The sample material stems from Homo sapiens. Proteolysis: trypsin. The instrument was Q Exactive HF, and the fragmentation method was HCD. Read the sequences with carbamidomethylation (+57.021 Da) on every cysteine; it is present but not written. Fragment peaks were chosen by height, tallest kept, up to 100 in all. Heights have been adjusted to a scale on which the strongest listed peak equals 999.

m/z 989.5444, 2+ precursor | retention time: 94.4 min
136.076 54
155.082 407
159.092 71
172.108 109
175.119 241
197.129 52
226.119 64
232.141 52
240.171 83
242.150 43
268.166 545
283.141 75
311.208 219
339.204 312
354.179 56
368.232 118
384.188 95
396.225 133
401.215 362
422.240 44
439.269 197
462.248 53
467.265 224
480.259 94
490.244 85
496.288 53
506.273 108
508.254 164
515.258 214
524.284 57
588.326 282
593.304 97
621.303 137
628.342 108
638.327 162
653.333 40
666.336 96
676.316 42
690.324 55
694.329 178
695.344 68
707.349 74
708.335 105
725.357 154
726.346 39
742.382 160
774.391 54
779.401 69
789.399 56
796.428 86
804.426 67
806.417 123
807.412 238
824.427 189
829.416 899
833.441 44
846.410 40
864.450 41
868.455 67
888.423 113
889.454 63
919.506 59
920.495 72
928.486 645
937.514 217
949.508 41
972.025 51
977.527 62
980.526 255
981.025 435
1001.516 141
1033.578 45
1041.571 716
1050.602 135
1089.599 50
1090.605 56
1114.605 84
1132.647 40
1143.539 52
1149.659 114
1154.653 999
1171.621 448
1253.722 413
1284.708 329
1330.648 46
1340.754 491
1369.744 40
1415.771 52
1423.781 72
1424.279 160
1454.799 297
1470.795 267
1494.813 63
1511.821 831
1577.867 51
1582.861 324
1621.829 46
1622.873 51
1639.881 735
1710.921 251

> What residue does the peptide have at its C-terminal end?
Arginine, written R.

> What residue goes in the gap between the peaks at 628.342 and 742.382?
A gap of 114.040 fits asparagine (N), residue mass 114.043.

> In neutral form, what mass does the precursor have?
1977.074 Da = 2 × (m/z − 1.00728).

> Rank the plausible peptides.
PGLAGAGNSVLLVSNLNPER (99%)

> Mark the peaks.
155.082 [b2] | 175.119 [y1] | 240.171 [a3] | 242.150 [int. GLA] | 268.166 [b3] | 311.208 [a4] | 339.204 [b4] | 368.232 [a5] | 384.188 [y3-NH3] | 396.225 [b5] | 401.215 [y3] | 439.269 [a6] | 467.265 [b6] | 496.288 [a7] | 506.273 [b7-H2O] | 515.258 [y4] | 524.284 [b7] | 621.303 [b8-NH3] | 628.342 [y5] | 638.327 [b8] | 707.349 [b9-H2O] | 708.335 [b9-NH3] | 725.357 [b9] | 742.382 [y6] | 796.428 [a10] | 806.417 [b10-H2O] | 824.427 [b10] | 829.416 [y7] | 919.506 [b11-H2O] | 928.486 [y8] | 937.514 [b11] | 981.025 [precursor-NH3^2+] | 1033.578 [b12-NH3] | 1041.571 [y9] | 1050.602 [b12] | 1132.647 [b13-NH3] | 1149.659 [b13] | 1154.653 [y10] | 1253.722 [y11] | 1340.754 [y12] | 1454.799 [y13] | 1511.821 [y14] | 1577.867 [b17] | 1582.861 [y15] | 1639.881 [y16] | 1710.921 [y17]

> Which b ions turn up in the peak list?
b2, b3, b4, b5, b6, b7, b8, b9, b10, b11, b12, b13 and b17.

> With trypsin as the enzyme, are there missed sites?
None.

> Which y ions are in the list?
y1, y3, y4, y5, y6, y7, y8, y9, y10, y11, y12, y13, y14, y15, y16 and y17.